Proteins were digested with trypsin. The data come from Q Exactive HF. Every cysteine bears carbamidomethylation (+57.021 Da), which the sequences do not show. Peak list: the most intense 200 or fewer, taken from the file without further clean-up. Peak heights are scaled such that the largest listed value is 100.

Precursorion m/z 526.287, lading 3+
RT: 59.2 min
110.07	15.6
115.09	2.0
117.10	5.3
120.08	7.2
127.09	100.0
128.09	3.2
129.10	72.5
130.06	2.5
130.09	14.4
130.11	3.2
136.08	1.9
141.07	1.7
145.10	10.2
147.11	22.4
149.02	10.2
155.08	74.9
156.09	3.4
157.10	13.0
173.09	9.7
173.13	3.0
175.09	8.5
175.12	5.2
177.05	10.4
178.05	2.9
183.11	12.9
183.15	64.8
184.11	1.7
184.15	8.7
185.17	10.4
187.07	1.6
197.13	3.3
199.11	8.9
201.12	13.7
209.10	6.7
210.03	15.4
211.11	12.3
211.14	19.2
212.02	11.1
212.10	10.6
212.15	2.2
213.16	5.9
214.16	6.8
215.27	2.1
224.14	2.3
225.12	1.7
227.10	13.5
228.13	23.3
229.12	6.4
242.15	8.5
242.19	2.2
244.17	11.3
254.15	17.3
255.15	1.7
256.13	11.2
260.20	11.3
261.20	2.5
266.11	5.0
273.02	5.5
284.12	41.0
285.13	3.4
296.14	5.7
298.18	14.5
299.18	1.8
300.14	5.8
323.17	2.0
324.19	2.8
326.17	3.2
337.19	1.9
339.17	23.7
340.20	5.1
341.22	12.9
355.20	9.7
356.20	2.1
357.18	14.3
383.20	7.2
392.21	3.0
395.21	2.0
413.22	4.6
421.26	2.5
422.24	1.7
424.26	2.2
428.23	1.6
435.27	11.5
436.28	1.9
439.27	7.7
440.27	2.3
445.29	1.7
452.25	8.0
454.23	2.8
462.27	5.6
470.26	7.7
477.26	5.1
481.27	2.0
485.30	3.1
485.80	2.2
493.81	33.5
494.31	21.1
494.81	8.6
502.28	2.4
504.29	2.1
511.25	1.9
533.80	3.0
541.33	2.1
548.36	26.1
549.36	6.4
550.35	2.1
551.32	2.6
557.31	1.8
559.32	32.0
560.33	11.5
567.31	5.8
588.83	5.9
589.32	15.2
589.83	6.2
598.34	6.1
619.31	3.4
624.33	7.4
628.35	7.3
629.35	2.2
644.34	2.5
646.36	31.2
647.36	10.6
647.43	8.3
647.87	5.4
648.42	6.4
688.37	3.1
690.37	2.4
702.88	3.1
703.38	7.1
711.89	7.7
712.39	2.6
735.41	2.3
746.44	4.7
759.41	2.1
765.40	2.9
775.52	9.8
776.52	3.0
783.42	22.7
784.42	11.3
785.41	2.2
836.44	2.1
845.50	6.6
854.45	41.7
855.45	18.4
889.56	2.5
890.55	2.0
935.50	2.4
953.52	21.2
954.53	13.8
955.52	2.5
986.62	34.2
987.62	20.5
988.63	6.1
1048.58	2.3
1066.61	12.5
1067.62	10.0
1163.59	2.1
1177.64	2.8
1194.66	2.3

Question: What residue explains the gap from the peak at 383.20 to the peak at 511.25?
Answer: gap=128.05; residue=glutamine (Q); residue mass=128.06

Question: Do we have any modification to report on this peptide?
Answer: Reportable modification: yes; oxidation on W12.

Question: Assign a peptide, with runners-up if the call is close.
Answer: GPEVQLVAHSPW(+15.99)LK (confidence 90%)

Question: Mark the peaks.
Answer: y1 147.11, y2 260.20, y3 462.27, y4 559.32, y5 646.36, y6 783.42, y6++ 392.21, y7 854.45, y8 953.52, y8++ 477.26, y9 1066.61, y9++ 533.80, y10 1194.66, y12++ 711.89, b2 155.08, b3 284.12, b4 383.20, b5 511.25, b6 624.33, y1-H2O 129.10, y1-NH3 130.09, y2-H2O 242.19, y5-H2O 628.35, y6-H2O 765.40, y7-H2O 836.44, y9-H2O 1048.58, y10-NH3 1177.64, y10-H2O++ 588.83, y10-NH3++ 589.32, y12-H2O++ 702.88, y12-NH3++ 703.38, b3-H2O 266.11, a2 127.09, a3 256.13, a4 355.20, internal-LV-CO 185.17, internal-PE-CO 199.11, internal-EV-CO 201.12, internal-AH 209.10, internal-EV-H2O 211.11, internal-LV 213.16, internal-QL-CO 214.16, internal-PE 227.10, internal-VQ 228.13, internal-EV 229.12, internal-QL 242.15, internal-AHS 296.14, internal-PW(+15.99) 300.14, internal-PEV 326.17, internal-EVQ-H2O 339.17, internal-VQL 341.22, internal-EVQ 357.18, internal-VAHS 395.21, internal-PW(+15.99)L 413.22, internal-LVAH 421.26, internal-PEVQ 454.23, internal-EVQL 470.26, internal-PEVQL 567.31, immonium H 110.07, a2 13C 128.09, y1-H2O 13C 130.11, b2 13C 156.09, y2 13C 261.20, b3 13C 285.13, a4 13C 356.20, y4 13C 560.33, y10-NH3++ 13C 589.83, y5-H2O 13C 629.35, y5 13C 647.36, y12++ 13C 712.39, y6 13C 784.42, y7 13C 855.45, y8 13C 954.53, y9 13C 1067.62

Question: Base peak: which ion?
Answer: Peak m/z 127.09 -> a2: the first 2 residues (GP), charge 1+, minus CO.